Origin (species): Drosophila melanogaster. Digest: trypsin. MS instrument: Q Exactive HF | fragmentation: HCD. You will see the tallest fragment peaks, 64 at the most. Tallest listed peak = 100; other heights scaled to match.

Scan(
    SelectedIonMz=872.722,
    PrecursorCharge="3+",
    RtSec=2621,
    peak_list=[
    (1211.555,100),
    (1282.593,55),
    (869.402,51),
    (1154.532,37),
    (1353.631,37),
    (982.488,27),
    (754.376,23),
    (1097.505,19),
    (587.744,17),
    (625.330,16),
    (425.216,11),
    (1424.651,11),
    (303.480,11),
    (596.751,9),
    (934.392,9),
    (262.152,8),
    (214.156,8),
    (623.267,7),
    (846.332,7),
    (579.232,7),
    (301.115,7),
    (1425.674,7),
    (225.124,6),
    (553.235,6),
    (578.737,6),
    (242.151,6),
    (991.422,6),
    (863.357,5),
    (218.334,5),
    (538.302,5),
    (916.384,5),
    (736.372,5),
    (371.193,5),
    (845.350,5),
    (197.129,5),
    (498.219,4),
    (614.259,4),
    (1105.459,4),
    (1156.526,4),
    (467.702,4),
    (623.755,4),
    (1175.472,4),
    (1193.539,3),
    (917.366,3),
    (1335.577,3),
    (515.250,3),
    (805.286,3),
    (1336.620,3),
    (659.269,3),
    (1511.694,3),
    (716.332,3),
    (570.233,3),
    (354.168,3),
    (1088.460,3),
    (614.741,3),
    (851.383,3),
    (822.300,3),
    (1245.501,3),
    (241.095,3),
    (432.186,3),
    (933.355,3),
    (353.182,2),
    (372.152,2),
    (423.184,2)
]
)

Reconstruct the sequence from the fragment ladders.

Precursor neutral mass is 2615.144 Da (m/z 872.722, charge state 3+).

y ladder, read from the C-terminal end, beginning with water plus a proton (19.018):
y2 262.152: +243.134 = possibly D + K, or R + S (order not shown)
y3 425.216: +163.064 = Y
y4 538.302: +113.086 = L/I
y5 625.330: +87.028 = S
y6 754.376: +129.046 = E
y7 869.402: +115.026 = D
y8 982.488: +113.086 = L/I
y9 1097.505: +115.017 = D
y10 1154.532: +57.027 = G
y11 1211.555: +57.023 = G
y12 1282.593: +71.038 = A
y13 1353.631: +71.038 = A
y14 1424.651: +71.020 = A
y15 1511.694: +87.043 = S
From the end of the y ladder to the whole peptide (MH+): 1104.46 = a gap (residues unknown)

b series, read from the N-terminus, starting from a proton (1.007):
b2 242.151: +241.144 = possibly L/I + Q (order not shown)
b3 371.193: +129.042 = E
b5 515.250: +144.057 = possibly G + S (order not shown)
b7 716.332: +201.082 = possibly N + S (order not shown)
b8 863.357: +147.025 = M(+15.99)
b9 934.392: +71.035 = A
b10 991.422: +57.030 = G
b11 1105.459: +114.037 = N

Combined: <241.144>E<144.057><201.082>M(ox)AGNSAAAGGDLDESLY<243.134>. These steps give only the mass of each gap. L stands for leucine or isoleucine, which have the same mass.

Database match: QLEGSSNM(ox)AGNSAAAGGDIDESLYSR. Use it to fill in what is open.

- QL: calculated 241.143, observed 241.144
- GS: calculated 144.053, observed 144.057
- SN: calculated 201.075, observed 201.082
- SR: calculated 243.133, observed 243.134
Whole peptide: calculated 2615.141 Da, measured 2615.144.

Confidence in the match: high, 99%
What each peak is: 262.152 y2 +SR, 425.216 y3 +Y, 538.302 y4 +L, 625.330 y5 +S, 754.376 y6 +E, 869.402 y7 +D, 982.488 y8 +I, 1097.505 y9 +D, 1154.532 y10 +G, 1211.555 y11 +G, 1282.593 y12 +A, 1353.631 y13 +A, 1424.651 y14 +A, 1511.694 y15 +S, 242.151 b2 +QL, 371.193 b3 +E, 515.250 b5 +GS, 716.332 b7 +SN, 863.357 b8 +M(ox), 934.392 b9 +A, 991.422 b10 +G, 1105.459 b11 +N, 736.372 y6-H2O, 851.383 y7-H2O, 1193.539 y11-H2O, 1336.620 y13-NH3, 225.124 b2-NH3, 353.182 b3-H2O, 354.168 b3-NH3, 498.219 b5-NH3, 845.350 b8-H2O, 846.332 b8-NH3, 916.384 b9-H2O, 917.366 b9-NH3, 1175.472 b12-NH3, 214.156 a2, 301.115 int AGGD